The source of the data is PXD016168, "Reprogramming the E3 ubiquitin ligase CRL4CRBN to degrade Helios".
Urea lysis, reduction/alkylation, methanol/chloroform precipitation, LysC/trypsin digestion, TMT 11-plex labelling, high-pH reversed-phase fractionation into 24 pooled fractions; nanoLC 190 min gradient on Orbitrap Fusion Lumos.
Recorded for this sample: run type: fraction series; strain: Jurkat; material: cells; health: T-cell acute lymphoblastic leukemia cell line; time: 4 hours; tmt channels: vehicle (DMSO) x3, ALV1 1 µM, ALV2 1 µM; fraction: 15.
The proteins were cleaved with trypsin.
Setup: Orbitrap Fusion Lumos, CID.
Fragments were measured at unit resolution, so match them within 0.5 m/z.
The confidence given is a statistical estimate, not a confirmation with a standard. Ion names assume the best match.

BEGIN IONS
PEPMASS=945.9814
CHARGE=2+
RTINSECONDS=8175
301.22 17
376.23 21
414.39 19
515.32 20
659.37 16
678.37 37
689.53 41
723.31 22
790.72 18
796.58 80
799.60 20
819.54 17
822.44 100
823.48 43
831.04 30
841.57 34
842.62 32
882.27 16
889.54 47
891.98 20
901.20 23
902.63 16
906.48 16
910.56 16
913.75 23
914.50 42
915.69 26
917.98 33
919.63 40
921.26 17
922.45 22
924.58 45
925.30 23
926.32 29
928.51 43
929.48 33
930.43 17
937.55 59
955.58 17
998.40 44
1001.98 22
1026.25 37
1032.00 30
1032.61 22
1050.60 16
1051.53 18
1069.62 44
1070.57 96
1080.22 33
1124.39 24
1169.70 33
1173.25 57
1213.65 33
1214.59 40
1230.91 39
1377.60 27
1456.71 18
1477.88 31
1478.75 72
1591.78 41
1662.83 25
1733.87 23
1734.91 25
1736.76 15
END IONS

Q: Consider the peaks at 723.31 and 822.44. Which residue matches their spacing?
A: gap=99.13; residue=valine (V); residue mass=99.07

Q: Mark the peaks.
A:
723.31 → y(6)
822.44 → y(7)
1050.60 → y(9)
1213.65 → y(10)
1477.88 → y(12)
301.22 → b(1)
414.39 → b(2)
515.32 → b(3)
678.37 → b(4)
841.57 → b(5)
1069.62 → b(7)
1032.61 → y(9)-18
1051.53 → b(7)-18
823.48 → y(7) isotope

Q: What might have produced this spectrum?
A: (+229.16)-AITYYLDVSAEC(+57.02)TR - near certain